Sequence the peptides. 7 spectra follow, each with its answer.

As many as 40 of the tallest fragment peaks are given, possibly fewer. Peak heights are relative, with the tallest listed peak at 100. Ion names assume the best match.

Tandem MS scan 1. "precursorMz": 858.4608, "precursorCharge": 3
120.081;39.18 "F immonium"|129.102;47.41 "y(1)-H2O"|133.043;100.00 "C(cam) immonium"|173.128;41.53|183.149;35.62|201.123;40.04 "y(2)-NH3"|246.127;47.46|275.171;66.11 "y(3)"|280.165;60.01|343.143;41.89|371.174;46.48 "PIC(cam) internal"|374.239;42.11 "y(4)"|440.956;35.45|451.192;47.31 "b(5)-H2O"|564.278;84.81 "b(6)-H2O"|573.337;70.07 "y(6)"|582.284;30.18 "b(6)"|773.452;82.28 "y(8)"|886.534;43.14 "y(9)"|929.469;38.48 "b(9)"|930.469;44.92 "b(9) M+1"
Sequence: EPAGNILFSPIC(cam)LSTSLSLAQVGAK
How sure: 90%
Other contenders: none
PTMs: carbamidomethylation on C12 | Molecular formula: C114H189N29O36S | Monoisotopic mass: 2572.3571 Da | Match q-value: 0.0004

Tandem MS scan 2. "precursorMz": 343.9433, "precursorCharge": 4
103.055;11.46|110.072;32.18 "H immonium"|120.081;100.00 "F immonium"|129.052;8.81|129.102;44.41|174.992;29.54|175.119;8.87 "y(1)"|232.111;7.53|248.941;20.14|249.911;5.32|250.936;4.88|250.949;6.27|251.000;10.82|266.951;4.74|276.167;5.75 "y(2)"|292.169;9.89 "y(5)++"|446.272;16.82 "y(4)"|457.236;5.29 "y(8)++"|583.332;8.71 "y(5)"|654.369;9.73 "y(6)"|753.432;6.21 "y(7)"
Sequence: FAKLC(cam)VAHGITR
How sure: 99%
Other contenders: none
PTMs: carbamidomethylation on C5 | Molecular formula: C61H101N19O15S | Monoisotopic mass: 1371.7445 Da | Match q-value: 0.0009

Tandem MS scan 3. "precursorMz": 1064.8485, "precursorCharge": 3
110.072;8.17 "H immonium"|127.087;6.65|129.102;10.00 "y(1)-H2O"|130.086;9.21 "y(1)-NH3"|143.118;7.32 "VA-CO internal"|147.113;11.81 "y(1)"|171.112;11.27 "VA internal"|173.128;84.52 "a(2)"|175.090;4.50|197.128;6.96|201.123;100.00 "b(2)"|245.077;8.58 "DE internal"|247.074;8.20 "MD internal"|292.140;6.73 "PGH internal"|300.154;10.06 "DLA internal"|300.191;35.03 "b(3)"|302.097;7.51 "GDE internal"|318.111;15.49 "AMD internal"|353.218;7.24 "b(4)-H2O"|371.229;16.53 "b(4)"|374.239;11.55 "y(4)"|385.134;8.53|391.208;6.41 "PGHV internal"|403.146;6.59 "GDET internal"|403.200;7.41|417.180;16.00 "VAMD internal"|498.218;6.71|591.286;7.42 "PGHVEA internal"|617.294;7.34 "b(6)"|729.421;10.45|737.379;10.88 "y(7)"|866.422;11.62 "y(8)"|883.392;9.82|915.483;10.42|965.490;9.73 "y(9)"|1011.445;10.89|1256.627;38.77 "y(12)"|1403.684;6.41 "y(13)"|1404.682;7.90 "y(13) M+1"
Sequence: TVVAMDLAGDETIEGSSLFPGHVEAYEGAVK
How sure: 90%
Other contenders: none
PTMs: none | Molecular formula: C140H218N34O49S | Monoisotopic mass: 3191.5333 Da | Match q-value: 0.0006 | Protein: Adenosine deaminase (Ada, Q920P6) | Organism: Rattus norvegicus

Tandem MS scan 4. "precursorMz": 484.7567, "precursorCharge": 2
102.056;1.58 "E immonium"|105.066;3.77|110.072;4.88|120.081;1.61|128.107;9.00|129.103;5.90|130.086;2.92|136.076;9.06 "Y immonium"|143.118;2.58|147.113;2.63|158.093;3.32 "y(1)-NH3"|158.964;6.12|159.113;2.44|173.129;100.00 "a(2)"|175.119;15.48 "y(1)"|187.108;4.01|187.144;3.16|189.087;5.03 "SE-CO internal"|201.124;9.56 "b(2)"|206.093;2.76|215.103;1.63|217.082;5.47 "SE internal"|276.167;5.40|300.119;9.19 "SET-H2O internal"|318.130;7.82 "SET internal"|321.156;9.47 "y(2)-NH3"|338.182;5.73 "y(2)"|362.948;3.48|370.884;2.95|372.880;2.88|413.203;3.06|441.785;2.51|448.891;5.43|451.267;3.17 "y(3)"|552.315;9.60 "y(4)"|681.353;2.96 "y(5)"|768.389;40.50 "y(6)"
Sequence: SISETIYR
How sure: 99%
Other contenders: none
PTMs: none | Molecular formula: C42H69N11O15 | Monoisotopic mass: 967.4975 Da | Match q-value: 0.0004 | Protein: Uridylate-specific endoribonuclease (Endou, A0ABK0KXC2) | Organism: Rattus norvegicus

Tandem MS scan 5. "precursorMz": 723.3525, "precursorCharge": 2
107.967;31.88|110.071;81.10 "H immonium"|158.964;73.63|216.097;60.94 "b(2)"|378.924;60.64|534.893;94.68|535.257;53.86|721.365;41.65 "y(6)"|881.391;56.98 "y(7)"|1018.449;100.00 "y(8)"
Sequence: NTVLHC(cam)WSVSSR
How sure: 90%
Other contenders: none
PTMs: carbamidomethylation on C6 | Molecular formula: C61H96N20O19S | Monoisotopic mass: 1444.6881 Da | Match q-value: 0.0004 | Protein: Resistin (Retn, F7EKN8) | Organism: Rattus norvegicus

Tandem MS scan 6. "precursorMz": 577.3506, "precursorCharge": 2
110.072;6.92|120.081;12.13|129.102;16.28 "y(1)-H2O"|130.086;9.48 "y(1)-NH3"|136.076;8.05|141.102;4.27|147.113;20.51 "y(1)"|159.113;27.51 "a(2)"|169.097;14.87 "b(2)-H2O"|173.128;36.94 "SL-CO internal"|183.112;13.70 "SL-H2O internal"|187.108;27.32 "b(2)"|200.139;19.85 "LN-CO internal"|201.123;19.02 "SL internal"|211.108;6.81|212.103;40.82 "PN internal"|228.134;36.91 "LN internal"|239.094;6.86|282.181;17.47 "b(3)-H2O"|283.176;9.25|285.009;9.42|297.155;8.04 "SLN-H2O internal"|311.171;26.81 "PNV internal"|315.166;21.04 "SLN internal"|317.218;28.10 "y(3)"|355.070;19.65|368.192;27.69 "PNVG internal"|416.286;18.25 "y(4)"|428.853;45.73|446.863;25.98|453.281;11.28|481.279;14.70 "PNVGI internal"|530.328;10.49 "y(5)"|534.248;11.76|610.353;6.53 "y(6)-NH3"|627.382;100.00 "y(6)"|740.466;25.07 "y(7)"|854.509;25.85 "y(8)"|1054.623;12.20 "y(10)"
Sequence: VSLNLPNVGIK
How sure: 99%
Other contenders: none
PTMs: none | Molecular formula: C52H92N14O15 | Monoisotopic mass: 1152.6867 Da | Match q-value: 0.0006 | Protein: Mevalonate kinase (Mvk, P17256) | Organism: Rattus norvegicus

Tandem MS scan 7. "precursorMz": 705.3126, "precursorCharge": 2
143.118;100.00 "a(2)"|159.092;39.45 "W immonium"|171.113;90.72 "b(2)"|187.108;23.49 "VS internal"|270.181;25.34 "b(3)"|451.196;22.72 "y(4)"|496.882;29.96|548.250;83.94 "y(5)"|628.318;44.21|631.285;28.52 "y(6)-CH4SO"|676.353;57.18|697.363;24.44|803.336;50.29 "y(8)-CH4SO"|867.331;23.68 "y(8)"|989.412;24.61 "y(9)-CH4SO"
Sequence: GIVSWGDM(ox)PC(cam)GSK
How sure: 90%
Other contenders: none
PTMs: oxidation on M8 and carbamidomethylation on C10 | Molecular formula: C59H92N16O20S2 | Monoisotopic mass: 1408.6115 Da | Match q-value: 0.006 | Protein: Kallikrein i (Klk6, A0A1R3UDT9) | Organism: Rattus norvegicus

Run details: Organism(s): Rattus norvegicus. The digest was prepared with trypsin.